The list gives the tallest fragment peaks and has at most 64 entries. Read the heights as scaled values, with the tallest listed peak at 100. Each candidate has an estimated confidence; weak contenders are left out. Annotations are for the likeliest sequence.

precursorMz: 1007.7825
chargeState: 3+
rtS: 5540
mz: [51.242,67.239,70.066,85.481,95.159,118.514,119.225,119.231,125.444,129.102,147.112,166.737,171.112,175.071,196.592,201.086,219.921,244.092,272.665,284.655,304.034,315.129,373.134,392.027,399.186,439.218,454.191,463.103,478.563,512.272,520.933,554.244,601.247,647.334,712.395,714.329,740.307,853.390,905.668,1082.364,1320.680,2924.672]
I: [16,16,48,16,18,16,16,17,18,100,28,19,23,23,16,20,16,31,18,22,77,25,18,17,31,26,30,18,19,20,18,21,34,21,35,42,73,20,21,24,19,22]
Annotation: 129.102 -> y1-H2O; 740.307 -> y6; 70.066 -> Imm-P; 714.329 -> b7; 601.247 -> b6; 399.186 -> internal PTAE; 454.191 -> b5-H2O; 147.112 -> y1; 439.218 -> y3; 315.129 -> internal AEN; 175.071 -> a2; 554.244 -> y4; 853.390 -> y7; 512.272 -> internal PTAEI; 373.134 -> internal ENE
Proposed sequence: SDPTAEIKPGEEDAAENEAVDIADDYEK (confidence 90%)
Theoretical neutral mass: 3020.3258 Da; Error: -0.1 ppm; Share of listed intensity explained: 48%; Source protein: 6-phosphogluconolactonase (CNAG_02133, J9VQJ2); Position in protein: 119-146; Taxon: Cryptococcus neoformans; Order not shown by the fragments: S1-E6, K8-D21, A23-D24, Y26-E27

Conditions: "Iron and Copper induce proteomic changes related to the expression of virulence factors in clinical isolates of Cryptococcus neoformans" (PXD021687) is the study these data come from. Source organism: Cryptococcus neoformans VNI. Digestion: trypsin. Data were collected on Q Exactive HF.